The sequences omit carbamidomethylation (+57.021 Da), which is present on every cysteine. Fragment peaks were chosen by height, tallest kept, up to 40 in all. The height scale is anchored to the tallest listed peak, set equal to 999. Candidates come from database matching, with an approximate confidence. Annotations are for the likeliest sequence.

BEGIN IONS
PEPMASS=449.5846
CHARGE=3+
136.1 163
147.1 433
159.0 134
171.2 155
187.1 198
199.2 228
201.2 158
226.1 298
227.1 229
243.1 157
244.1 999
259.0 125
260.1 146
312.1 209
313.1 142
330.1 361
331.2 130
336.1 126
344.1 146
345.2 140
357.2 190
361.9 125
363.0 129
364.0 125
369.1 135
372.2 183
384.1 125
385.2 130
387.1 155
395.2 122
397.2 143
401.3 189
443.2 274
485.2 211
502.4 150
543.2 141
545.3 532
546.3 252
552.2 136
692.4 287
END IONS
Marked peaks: 147.1 = y1, 244.1 = y2, 357.2 = y3, 545.3 = y5, 692.4 = y6, 485.2 = b4, 226.1 = y2-H2O, 199.2 = a2, 546.3 = y5 M+1
Assignment: IIEEAVFGMLPK - confident, 99%
Modified residues: none
Formula: C63H103N13O17S
Bond coverage: 6 of 11
Source protein: Large ribosomal subunit protein uL13 (rplM, Q110D4)
Observed mass: 1345.732 Da

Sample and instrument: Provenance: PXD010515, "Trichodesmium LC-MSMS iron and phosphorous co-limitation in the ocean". Species sampled: Trichodesmium erythraeum IMS101. Peptides were generated by digestion with trypsin. Acquisition instrument: Orbitrap Fusion. Fragment masses are of low resolution, good to about 0.5 m/z.